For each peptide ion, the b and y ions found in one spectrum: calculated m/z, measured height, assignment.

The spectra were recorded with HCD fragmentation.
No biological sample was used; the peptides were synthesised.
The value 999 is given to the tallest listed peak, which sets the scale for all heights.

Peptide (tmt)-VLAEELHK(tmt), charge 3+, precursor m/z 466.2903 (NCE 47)
257.171=340 y2²⁺
329.239=729 b1
376.276=999 y1
442.323=729 b2
513.360=769 b3
626.419=30 y3
642.402=490 b4
755.461=10 y4
771.445=180 b5
884.529=20 b6

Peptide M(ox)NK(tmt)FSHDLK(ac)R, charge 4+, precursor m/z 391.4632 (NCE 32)
175.119=210 y1
262.086=60 b2
287.171=30 y4²⁺
310.175=120 b3²⁺
345.224=280 y2
355.701=879 y5²⁺
399.217=759 y6²⁺
434.589=380 y8³⁺
458.309=440 y3
472.603=230 y9³⁺
472.751=480 y7²⁺
573.336=999 y4
710.394=200 y5
797.426=100 y6

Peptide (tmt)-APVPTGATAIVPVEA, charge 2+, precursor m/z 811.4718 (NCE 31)
219.098=125 y2
301.207=139 b1
415.219=999 y4
497.328=416 b3
514.287=208 y5
695.429=111 b5
752.450=83 b6
823.488=139 b7
924.535=83 b8
995.572=402 b9
1108.656=638 b10
1207.725=958 b11

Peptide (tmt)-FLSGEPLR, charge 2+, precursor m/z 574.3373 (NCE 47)
175.119=999 y1
288.203=40 y2
377.239=549 b1
385.256=659 y3
490.323=250 b2
514.298=20 y4
571.320=60 y5
577.355=220 b3
634.376=320 b4
658.352=90 y6
763.419=340 b5
771.436=80 y7
860.472=30 b6

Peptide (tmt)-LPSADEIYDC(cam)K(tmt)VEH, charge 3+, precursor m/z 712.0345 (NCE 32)
156.077=999 y1
285.119=210 y2
343.254=709 b1
451.242=90 y5²⁺
508.755=130 y6²⁺
527.339=140 b3
590.287=230 y7²⁺
598.376=120 b4
646.829=80 y8²⁺
713.403=390 b5
842.446=729 b6
875.958=230 b11²⁺
896.425=220 y13²⁺
901.476=170 y5
925.492=190 b12²⁺
955.530=210 b7
990.013=569 b13²⁺
1016.503=150 y6
1179.567=140 y7

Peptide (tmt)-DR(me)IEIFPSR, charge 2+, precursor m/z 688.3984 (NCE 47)
175.119=999 y1
262.151=80 y2
345.197=699 b1
359.204=270 y3
379.224=659 b4²⁺
435.766=50 b5²⁺
506.272=170 y4
509.300=80 b6²⁺
515.314=80 b2
516.303=220 y8²⁺
601.343=50 b8²⁺
619.356=200 y5
628.398=40 b3
748.399=120 y6
757.441=310 b4
861.483=130 y7
870.525=80 b5
1017.593=40 b6

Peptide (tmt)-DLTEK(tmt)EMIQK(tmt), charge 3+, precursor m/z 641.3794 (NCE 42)
345.197=999 b1
376.276=599 y1
458.281=300 b2
504.334=609 y2
523.318=200 b5²⁺
559.329=250 b3
587.840=619 b6²⁺
617.418=330 y3
617.883=120 y6²⁺
653.360=380 b7²⁺
682.405=90 y7²⁺
688.371=390 b4
709.902=100 b8²⁺
732.928=130 y8²⁺
748.459=340 y4
773.931=110 b9²⁺
789.470=140 y9²⁺
877.501=270 y5
1045.629=50 b5
1174.672=90 b6
1305.712=70 b7

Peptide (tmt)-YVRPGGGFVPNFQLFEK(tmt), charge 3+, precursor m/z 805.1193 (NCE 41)
324.705=40 b3²⁺
376.276=999 y1
393.234=240 b1
430.253=20 b6²⁺
458.764=80 b7²⁺
492.302=160 b2
505.318=609 y2
532.298=280 b8²⁺
581.832=170 b9²⁺
626.350=50 y8²⁺
630.359=90 b10²⁺
648.403=110 b3
652.387=839 y3
687.380=300 b11²⁺
760.914=60 b12²⁺
765.471=500 y4
824.943=70 b13²⁺
859.499=110 b6
881.486=30 b14²⁺
893.529=120 y5
916.520=70 b7
1040.598=80 y6
1063.589=180 b8
1154.641=40 y7
1162.657=150 b9
1251.693=60 y8
1373.753=70 b11

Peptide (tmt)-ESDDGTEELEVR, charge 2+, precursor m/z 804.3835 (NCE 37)
175.119=689 y1
274.187=999 y2
359.213=350 b1
403.230=60 y3
446.245=100 b2
516.314=320 y4
561.272=490 b3
645.357=230 y5
676.299=739 b4
733.320=120 b5
774.399=50 y6
834.368=220 b6
875.447=40 y7
932.468=939 y8
963.410=370 b7
1047.495=390 y9
1092.453=589 b8
1162.522=70 y10
1205.537=190 b9
1249.554=240 y11
1334.580=300 b10
1433.648=130 b11